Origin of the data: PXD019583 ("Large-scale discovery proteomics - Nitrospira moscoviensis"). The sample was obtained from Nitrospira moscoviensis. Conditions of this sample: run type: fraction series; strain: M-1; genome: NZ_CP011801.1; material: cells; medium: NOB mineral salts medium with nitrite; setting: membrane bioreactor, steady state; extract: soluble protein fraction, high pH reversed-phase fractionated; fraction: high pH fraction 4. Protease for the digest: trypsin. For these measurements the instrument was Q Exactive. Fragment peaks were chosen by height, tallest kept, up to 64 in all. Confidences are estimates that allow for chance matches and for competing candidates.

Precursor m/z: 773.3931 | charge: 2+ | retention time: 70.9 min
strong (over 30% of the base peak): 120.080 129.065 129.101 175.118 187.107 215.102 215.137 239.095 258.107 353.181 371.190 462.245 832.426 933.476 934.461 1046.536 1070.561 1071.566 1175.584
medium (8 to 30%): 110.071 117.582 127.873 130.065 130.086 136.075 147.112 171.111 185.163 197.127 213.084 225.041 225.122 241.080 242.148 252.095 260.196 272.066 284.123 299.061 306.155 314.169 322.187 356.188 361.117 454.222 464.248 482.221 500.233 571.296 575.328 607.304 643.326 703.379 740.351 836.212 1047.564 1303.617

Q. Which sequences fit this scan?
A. {"EIQEITEQLGVMR": 0.99}

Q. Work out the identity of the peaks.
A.
mz,ion
175.12,y1
215.14,a2
225.12,b2-H2O
306.16,y2
353.18,b3-H2O
371.19,b3
462.25,y4
482.22,b4-H2O
500.23,b4
575.33,y5
643.33,y11-H2O++
703.38,y6
832.43,y7
933.48,y8
1175.58,y10